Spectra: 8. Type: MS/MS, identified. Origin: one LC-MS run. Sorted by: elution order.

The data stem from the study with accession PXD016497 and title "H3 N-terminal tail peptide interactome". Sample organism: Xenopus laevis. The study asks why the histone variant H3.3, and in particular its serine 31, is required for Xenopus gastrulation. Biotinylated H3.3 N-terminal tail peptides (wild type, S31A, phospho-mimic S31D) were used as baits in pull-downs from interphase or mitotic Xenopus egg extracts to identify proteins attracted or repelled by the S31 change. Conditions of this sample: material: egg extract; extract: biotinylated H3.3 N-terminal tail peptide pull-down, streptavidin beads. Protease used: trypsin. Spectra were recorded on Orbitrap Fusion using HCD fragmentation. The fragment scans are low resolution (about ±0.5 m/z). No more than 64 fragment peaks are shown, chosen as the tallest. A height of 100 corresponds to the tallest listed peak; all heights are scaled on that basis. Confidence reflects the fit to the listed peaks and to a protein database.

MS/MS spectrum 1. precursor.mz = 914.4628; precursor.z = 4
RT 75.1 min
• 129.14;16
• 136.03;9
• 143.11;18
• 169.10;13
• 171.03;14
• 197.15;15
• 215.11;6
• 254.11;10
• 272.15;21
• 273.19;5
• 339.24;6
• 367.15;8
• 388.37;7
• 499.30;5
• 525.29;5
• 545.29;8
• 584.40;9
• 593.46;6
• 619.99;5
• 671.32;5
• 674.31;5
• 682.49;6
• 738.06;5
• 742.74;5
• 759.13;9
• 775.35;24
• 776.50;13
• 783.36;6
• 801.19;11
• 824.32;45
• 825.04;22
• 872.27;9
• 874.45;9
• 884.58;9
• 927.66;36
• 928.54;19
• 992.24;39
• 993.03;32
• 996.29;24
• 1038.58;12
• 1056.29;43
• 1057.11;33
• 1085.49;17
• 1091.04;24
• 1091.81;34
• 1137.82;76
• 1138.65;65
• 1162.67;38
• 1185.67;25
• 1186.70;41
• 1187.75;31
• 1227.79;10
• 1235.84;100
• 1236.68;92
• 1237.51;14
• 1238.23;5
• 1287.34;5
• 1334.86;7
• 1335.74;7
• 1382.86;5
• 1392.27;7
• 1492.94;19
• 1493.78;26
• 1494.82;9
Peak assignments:
m/z 136.03: immonium Y
m/z 143.11: a(2)
m/z 171.03: b(2)
m/z 254.11: b(3)-H2O
m/z 272.15: b(3)
m/z 367.15: b(4)-H2O
m/z 388.37: y(6)^2+
m/z 525.29: b(6)-H2O
m/z 545.29: y(4)
m/z 593.46: b(12)^2+
m/z 671.32: b(7)
m/z 674.31: y(5)
m/z 738.06: y(12)^2+
m/z 759.13: y(18)^3+
m/z 775.35: y(6)
m/z 776.50: y(6) isotope
m/z 824.32: y(20)^3+
m/z 874.45: y(7)
m/z 927.66: y(15)^2+
m/z 992.24: y(16)^2+
m/z 1038.58: y(26)^3+
m/z 1056.29: y(17)^2+
m/z 1091.04: b(20)^2+ or y(28)^3+
m/z 1137.82: y(18)^2+
m/z 1162.67: y(30)^3+
m/z 1185.67: b(12)
m/z 1235.84: y(20)^2+
m/z 1492.94: y(25)^2+
Best candidate: VATIGTKPDSNTPVYQESYERMEALVTELKER - 99%

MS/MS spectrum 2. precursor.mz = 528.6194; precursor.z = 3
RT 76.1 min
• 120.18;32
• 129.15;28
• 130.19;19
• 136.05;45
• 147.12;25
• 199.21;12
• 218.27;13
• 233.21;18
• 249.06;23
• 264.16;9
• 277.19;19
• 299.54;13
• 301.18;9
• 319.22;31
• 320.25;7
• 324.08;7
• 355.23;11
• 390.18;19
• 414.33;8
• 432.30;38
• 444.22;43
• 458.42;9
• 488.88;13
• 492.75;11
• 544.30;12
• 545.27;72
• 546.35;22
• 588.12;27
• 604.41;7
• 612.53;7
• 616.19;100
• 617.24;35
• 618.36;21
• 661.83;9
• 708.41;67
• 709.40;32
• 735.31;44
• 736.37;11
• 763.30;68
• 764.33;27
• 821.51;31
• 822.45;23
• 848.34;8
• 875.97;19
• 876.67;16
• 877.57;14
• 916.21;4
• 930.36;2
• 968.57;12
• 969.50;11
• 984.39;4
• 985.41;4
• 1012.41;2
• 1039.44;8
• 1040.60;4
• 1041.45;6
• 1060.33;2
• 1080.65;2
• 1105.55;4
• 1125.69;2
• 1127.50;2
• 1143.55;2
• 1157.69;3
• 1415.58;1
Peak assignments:
m/z 120.18: immonium F
m/z 129.15: a(1)
m/z 136.05: immonium Y
m/z 147.12: y(1)
m/z 218.27: y(2)
m/z 301.18: a(3) or y(3)-H2O
m/z 319.22: y(3)
m/z 414.33: y(4)-H2O
m/z 432.30: y(4)
m/z 444.22: b(4)
m/z 545.27: b(5) or y(5)
m/z 616.19: b(6)
m/z 617.24: b(6) isotope
m/z 708.41: y(6)
m/z 709.40: y(6) isotope
m/z 763.30: b(7)
m/z 764.33: b(7) isotope
m/z 821.51: y(7)
m/z 968.57: y(8)
m/z 1039.44: b(9)
m/z 1040.60: b(9) isotope
Best candidate: RDGDTAFLYLLTAK - 99%

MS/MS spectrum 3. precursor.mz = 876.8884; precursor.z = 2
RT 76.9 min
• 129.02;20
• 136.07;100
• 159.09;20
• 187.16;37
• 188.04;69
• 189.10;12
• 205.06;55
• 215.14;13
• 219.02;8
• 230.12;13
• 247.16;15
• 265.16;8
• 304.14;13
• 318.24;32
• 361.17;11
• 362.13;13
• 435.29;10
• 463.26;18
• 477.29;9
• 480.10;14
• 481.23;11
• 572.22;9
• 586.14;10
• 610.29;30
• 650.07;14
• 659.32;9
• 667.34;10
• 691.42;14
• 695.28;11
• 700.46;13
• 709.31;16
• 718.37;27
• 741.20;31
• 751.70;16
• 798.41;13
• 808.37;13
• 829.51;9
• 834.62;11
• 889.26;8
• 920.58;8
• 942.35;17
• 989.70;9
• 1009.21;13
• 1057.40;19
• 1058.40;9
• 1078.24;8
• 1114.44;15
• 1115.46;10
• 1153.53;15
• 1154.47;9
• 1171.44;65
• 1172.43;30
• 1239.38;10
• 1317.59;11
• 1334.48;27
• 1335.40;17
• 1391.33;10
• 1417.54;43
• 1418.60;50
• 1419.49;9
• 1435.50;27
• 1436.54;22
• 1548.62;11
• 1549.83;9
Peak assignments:
m/z 136.07: immonium Y
m/z 159.09: immonium W
m/z 187.16: y(1)-H2O
m/z 188.04: y(1)-NH3
m/z 205.06: y(1)
m/z 318.24: y(2)
m/z 435.29: a(4)
m/z 463.26: b(4)
m/z 610.29: b(5)
m/z 741.20: b(6)
m/z 798.41: b(7)
m/z 942.35: b(9)
m/z 1057.40: b(10)
m/z 1058.40: b(10) isotope
m/z 1114.44: b(11)
m/z 1115.46: b(11) isotope
m/z 1153.53: b(12)-H2O
m/z 1154.47: b(12)-H2O isotope
m/z 1171.44: b(12)
m/z 1172.43: b(12) isotope
m/z 1334.48: b(13)
m/z 1335.40: b(13) isotope
m/z 1417.54: b(14)-H2O
m/z 1418.60: b(14)-NH3
m/z 1419.49: b(14)-NH3 isotope
m/z 1435.50: b(14)
m/z 1436.54: b(14) isotope
m/z 1548.62: b(15)
Best candidate: KGNYFMGGSDGGYTIW - 99%

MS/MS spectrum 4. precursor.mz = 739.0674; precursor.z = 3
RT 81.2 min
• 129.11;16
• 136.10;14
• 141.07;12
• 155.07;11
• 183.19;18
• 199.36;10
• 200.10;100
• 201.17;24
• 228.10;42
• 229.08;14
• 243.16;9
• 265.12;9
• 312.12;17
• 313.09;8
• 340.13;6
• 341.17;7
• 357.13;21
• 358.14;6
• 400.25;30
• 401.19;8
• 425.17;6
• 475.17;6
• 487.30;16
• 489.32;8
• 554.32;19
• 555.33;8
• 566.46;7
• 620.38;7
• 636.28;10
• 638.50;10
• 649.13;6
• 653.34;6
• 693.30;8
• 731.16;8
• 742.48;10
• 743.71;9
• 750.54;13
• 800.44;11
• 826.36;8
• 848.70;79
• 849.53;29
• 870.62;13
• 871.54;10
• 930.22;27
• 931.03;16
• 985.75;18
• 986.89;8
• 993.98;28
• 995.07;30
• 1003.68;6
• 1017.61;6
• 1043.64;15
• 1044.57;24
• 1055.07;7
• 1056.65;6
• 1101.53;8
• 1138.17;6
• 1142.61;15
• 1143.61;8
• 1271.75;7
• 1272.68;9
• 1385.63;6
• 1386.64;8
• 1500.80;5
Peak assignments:
m/z 129.11: y(1)-H2O
m/z 136.10: immonium Y
m/z 200.10: a(2)
m/z 228.10: b(2)
m/z 340.13: b(3)-NH3
m/z 357.13: b(3)
m/z 358.14: b(3) isotope
m/z 400.25: y(4)
m/z 401.19: y(4) isotope
m/z 487.30: y(5)
m/z 620.38: y(17)^3+
m/z 636.28: y(12)^2+
m/z 750.54: y(14)^2+
m/z 800.44: y(15)^2+
m/z 848.70: y(16)^2+
m/z 930.22: y(17)^2+
m/z 985.75: b(18)^2+ or y(18)-H2O^2+
m/z 1043.64: y(10)
m/z 1142.61: y(11)
m/z 1143.61: y(11) isotope
m/z 1271.75: y(12)
Best candidate: NIEYPVDLEVSKDLLSPGVK - 99%

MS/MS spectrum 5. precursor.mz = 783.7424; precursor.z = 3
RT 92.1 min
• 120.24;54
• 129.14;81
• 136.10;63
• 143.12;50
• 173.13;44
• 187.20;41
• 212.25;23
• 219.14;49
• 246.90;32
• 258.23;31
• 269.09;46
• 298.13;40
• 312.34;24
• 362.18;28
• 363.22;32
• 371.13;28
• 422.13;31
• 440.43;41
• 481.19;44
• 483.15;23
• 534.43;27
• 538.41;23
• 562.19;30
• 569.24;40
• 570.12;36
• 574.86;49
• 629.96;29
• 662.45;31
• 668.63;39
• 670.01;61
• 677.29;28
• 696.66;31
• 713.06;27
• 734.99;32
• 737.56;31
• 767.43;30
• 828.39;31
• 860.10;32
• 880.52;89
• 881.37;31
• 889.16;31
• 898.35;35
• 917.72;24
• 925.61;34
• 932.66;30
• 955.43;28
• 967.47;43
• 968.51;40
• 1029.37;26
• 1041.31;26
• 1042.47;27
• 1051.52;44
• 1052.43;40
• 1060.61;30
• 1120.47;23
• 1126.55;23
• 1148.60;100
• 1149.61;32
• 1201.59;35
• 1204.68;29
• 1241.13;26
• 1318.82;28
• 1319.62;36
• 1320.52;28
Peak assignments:
m/z 120.24: immonium F
m/z 129.14: y(1)-H2O
m/z 143.12: a(2)
m/z 422.13: y(3)
m/z 569.24: y(4)
m/z 574.86: y(10)^2+
m/z 767.43: b(7)
m/z 880.52: y(7)
m/z 881.37: y(7) isotope
m/z 955.43: b(18)-H2O^2+
m/z 967.47: b(9)
m/z 1029.37: b(19)-H2O^2+ or b(19)-NH3^2+
m/z 1051.52: y(9)
m/z 1148.60: y(10)
m/z 1149.61: y(10) isotope
m/z 1201.59: b(11)
Best candidate: GLEEKLPSLFSPGNPDVFFQK - 90%

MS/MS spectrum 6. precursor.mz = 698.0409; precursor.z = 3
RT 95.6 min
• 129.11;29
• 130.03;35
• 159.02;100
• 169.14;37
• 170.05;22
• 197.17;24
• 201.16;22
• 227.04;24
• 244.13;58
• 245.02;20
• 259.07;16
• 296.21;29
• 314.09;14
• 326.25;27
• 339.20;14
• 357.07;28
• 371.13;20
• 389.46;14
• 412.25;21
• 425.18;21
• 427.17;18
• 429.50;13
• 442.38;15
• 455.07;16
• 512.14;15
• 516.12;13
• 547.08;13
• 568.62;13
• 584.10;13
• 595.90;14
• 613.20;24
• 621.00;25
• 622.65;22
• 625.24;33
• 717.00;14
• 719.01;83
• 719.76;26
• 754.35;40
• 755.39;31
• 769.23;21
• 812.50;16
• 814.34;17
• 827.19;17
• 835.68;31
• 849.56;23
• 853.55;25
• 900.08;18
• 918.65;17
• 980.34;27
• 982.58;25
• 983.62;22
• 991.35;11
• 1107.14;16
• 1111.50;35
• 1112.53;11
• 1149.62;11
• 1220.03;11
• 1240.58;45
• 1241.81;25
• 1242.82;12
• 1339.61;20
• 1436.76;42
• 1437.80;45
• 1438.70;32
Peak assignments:
m/z 159.02: immonium W
m/z 244.13: b(2)
m/z 339.20: b(3)-H2O
m/z 357.07: b(3)
m/z 425.18: y(3)
m/z 427.17: y(7)^2+ or b(8)^2+
m/z 621.00: y(10)^2+
m/z 625.24: y(5)
m/z 719.01: y(12)^2+
m/z 754.35: y(6)
m/z 853.55: y(7)
m/z 982.58: y(8)
m/z 1111.50: y(9)
m/z 1112.53: y(9) isotope
m/z 1240.58: y(10)
m/z 1339.61: y(11)
m/z 1436.76: y(12)
m/z 1437.80: y(12) isotope
Best candidate: WGLLSVPVEEEVESLHLR - 99%

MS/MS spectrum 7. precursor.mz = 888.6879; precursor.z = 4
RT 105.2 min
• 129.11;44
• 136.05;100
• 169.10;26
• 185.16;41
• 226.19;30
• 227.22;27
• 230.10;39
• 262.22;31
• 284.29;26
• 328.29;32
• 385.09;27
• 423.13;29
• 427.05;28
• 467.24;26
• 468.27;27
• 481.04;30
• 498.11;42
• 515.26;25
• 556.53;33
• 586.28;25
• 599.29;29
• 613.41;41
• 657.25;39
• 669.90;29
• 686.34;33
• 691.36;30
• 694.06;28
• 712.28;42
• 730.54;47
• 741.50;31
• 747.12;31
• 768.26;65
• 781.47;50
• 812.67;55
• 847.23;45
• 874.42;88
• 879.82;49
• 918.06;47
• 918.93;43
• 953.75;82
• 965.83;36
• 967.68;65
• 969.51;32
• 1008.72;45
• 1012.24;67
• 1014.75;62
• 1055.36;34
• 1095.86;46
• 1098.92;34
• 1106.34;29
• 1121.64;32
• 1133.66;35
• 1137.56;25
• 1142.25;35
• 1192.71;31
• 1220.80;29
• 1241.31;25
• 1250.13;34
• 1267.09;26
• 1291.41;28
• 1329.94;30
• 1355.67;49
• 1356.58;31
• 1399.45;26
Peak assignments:
m/z 129.11: y(1)-H2O
m/z 136.05: immonium Y
m/z 230.10: b(2)
m/z 262.22: y(2)
m/z 556.53: b(10)^2+
m/z 781.47: y(6)
m/z 918.06: y(15)^2+
m/z 953.75: y(16)^2+
m/z 965.83: b(17)^2+
m/z 1008.72: y(25)^3+ or y(17)-H2O^2+
m/z 1098.92: y(18)^2+
m/z 1121.64: y(9)
m/z 1329.94: b(23)^2+
m/z 1355.67: b(12)
m/z 1356.58: b(12) isotope
Best candidate: DNAEVRVNNVEDYQAIVDAEWNILYDKLDK - 90%

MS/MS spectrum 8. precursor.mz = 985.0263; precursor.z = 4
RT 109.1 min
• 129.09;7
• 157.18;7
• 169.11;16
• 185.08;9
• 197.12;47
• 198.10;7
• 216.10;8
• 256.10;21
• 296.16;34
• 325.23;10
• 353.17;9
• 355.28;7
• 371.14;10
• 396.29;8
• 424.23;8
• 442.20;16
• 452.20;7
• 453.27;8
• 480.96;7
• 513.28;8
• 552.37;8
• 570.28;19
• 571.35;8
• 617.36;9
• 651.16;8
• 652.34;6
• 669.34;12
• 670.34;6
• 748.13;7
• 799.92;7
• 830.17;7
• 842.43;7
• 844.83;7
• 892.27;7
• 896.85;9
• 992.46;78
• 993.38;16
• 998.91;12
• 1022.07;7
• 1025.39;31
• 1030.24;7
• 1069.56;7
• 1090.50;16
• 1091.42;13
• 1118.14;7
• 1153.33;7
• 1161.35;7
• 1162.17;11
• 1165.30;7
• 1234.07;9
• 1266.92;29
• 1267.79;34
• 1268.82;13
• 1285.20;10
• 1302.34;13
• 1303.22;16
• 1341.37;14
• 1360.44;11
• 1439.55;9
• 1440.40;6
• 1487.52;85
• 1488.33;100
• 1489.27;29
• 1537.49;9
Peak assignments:
m/z 129.09: y(1)-H2O
m/z 157.18: a(2)
m/z 185.08: b(2)
m/z 256.10: b(3)
m/z 355.28: b(4)
m/z 424.23: b(5)-H2O
m/z 442.20: b(5)
m/z 513.28: b(6)
m/z 552.37: b(7)-H2O
m/z 570.28: b(7)
m/z 571.35: b(7) isotope
m/z 617.36: y(5)
m/z 669.34: b(8)
m/z 670.34: b(8) isotope
m/z 844.83: y(22)^3+
m/z 1090.50: y(30)^3+ or a(13)
m/z 1118.14: y(19)^2+
m/z 1266.92: y(22)^2+
m/z 1302.34: y(23)^2+
m/z 1487.52: y(27)^2+
Best candidate: AIAVSAGVPVVPGTDAPISCLTEAKEFSNKYGFPIIFK - 90%